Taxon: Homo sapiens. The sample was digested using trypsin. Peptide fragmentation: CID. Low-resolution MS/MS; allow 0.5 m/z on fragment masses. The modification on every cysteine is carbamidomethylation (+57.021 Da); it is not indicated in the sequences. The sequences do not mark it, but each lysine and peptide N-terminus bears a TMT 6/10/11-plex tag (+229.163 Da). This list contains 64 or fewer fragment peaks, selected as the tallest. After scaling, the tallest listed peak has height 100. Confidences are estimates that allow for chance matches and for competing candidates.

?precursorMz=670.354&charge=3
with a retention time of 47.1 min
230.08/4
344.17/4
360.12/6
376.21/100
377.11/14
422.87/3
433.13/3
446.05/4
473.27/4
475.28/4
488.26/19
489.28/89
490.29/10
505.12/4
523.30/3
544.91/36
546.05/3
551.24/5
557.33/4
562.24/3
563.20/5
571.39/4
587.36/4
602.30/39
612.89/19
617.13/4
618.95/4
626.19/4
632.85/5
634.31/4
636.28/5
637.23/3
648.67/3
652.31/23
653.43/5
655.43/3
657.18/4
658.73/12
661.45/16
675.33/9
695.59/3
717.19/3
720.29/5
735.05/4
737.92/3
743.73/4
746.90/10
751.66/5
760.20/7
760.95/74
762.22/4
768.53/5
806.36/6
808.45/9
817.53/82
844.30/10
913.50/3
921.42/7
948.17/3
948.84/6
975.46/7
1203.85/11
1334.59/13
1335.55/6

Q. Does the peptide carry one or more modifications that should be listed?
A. No modifications to list.

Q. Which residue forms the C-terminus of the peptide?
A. Residue: lysine (K).

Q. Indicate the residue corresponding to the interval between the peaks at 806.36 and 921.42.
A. The two peaks differ by 115.06; this matches aspartate (D), residue mass 115.03.

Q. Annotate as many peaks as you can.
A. 376.21 is y1; 489.28 is y2; 675.33 is y3; 806.36 is y4; 921.42 is y5; 587.36 is b3; 844.30 is b5; 975.46 is b6; 488.26 is b6^2+; 544.91 is b7^2+; 602.30 is b8^2+; 1334.59 is b9; 760.95 is b10^2+; 817.53 is b11^2+; 658.73 is b9-18^2+; 808.45 is b11-18^2+; 377.11 is y1 M+1; 490.29 is y2 M+1; 1335.55 is b9 M+1

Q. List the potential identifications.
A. VEEEQMLDMWIK
Probability: 99%
Other contenders: none

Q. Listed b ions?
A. b3, b5, b6, b7, b8, b9, b10 and b11.

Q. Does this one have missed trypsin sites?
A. Zero missed sites.

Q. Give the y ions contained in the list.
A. y1, y2, y3, y4 and y5.

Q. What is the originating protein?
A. Unconventional myosin-X (MYO10, Q9HD67), residues 1903 to 1914.